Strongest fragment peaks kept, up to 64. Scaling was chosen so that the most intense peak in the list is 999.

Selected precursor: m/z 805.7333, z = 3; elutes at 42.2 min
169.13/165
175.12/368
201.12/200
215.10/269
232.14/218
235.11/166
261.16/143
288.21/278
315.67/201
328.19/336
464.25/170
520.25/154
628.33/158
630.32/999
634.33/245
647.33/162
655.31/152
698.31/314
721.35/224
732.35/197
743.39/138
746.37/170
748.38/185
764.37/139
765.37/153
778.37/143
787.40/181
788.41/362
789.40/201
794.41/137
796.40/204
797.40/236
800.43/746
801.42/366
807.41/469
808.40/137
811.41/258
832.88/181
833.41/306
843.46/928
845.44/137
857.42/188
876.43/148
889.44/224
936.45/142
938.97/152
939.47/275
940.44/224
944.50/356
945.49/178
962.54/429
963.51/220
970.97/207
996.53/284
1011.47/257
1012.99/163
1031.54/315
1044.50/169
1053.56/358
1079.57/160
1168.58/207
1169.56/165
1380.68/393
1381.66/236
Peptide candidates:
1. VDLFYLHM(ox)PDHSTPVEETLR | 99%
Modified residues: oxidation on M8
Calculated mass: 2414.1576 Da
Error: +8.4 ppm
Explained intensity: 30%
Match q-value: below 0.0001
Species: Homo sapiens
Stretches of unproven order: V1-D2, P9-D10, P14-V15, E16-T18
Fragment ions: y(1)+ (175.12); b(2)+ (215.10); y(2)+ (288.21); b(3)+ (328.19); y(8)-NH3++ (464.25); y(5)+ (647.33); y(13)++ (764.37); y(14)++ (832.88); y(7)+ (843.46); y(15)++ (889.44); b(16)-H2O++ (940.44); y(8)+ (944.50); y(16)++ (970.97); y(9)+ (1031.54); y(17)++ (1044.50); y(10)+ (1168.58); y(12)+ (1380.68)

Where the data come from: Organism of origin: Homo sapiens. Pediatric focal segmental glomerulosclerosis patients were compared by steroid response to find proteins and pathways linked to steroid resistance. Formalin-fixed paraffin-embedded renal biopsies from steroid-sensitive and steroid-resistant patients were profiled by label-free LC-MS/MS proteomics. Experimental condition: material: kidney biopsy, formalin-fixed paraffin-embedded; clinical group: focal segmental glomerulosclerosis (children). Proteins were digested with trypsin. MS instrument: Q Exactive HF | fragmentation: HCD.